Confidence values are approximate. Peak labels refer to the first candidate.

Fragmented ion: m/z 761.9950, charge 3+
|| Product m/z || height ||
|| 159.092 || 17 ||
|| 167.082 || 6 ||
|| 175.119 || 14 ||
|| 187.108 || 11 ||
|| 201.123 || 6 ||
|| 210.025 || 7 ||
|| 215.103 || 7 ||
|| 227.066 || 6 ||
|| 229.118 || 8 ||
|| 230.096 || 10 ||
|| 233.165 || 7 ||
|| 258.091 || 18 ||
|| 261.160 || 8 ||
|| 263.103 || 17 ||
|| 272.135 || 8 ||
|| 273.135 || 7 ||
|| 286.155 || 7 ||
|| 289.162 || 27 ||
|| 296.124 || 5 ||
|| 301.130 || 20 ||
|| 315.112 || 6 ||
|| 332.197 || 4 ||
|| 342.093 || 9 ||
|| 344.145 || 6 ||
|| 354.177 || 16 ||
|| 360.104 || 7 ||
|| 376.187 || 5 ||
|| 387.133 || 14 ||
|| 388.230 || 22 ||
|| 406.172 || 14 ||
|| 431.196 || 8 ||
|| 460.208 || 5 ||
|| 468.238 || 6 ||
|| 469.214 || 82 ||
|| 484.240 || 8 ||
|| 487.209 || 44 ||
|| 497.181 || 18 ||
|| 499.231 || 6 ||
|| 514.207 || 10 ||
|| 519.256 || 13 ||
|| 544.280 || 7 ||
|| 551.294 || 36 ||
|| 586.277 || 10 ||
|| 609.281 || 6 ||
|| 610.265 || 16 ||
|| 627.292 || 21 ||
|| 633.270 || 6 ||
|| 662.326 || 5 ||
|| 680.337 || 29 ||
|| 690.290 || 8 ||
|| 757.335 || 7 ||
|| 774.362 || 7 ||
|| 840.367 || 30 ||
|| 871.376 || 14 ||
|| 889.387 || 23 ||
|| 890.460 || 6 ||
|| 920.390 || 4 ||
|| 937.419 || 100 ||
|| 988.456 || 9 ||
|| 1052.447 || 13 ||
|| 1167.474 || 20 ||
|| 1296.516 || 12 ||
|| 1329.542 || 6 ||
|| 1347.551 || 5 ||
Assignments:
| m/z | ion |
|---|---|
| 937.419 | y(7) |
| 469.214 | y(7)++ |
| 551.294 | y(4) |
| 840.367 | y(6) |
| 680.337 | y(5) |
| 289.162 | y(2) |
| 889.387 | b(8) |
| 388.230 | y(3) |
| 627.292 | b(6) |
| 1167.474 | y(9) |
| 258.091 | int PC[Carbamidomethyl] |
| 497.181 | b(5)-NH3 |
| 263.103 | int FD |
| 610.265 | b(6)-NH3 |
| 354.177 | b(4) |
| 387.133 | int PC[Carbamidomethyl]E |
| 871.376 | b(8)-H2O |
| 175.119 | y(1) |
| 1052.447 | y(8) |
| 1296.516 | y(10) |
| 187.108 | int DV-CO |
| 230.096 | int PC[Carbamidomethyl]-CO |
| 514.207 | b(5) |
| 342.093 | int EDD-H2O |
| 988.456 | b(9) |
| 229.118 | int VE |
| 261.160 | int LF |
| 272.135 | y(2)-NH3 |
| 360.104 | int EDD |
| 215.103 | int DV |
| 757.335 | b(7)-NH3 |
| 774.362 | b(7) |
| 233.165 | int LF-CO |
| 1329.542 | b(12)-H2O |
| 633.270 | int PC[Carbamidomethyl]LFD |
| 315.112 | int GPC[Carbamidomethyl] |
| 609.281 | b(6)-H2O |
| 201.123 | int VE-CO |
| 344.145 | int DVE |
| 1347.551 | b(12) |
| 662.326 | y(5)-H2O |
| 376.187 | int LFD |
| 460.208 | y(7)-H2O++ |
| 920.390 | y(7)-NH3 |
Suggested sequence: QAGPC[Carbamidomethyl]LFDVEDDPC[Carbamidomethyl]EYVNR, 99%
Theoretical neutral mass: 2282.9572 Da
Share of listed intensity explained: 77%
Bonds covered: 15 of 18
Protein match: Sulfatase N-terminal domain-containing protein (PLOB_00043417, A0ABN8PGX6)
Residues: 409-427
Species: Porites lobata
Precursor neutral mass: 2282.963 Da
Residues whose order the peaks leave open: Q1-P4

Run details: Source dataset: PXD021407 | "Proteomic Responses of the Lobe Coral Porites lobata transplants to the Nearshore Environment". Organism of origin: Porites lobata. Coral host S9 fraction in 6 M urea, centrifuged to remove zooxanthellae; reduced, alkylated, trypsin-digested; nanoLC C18 (5-35% acetonitrile, 90 min) on Q Exactive, top-20 DDA, triplicate injections, QC every 5th injection. Conditions of this sample: material: coral fragment; extract: host S9 post-mitochondrial protein fraction, tryptic digest. Protease: trypsin. Fragment spectra were generated by HCD and measured on Q Exactive.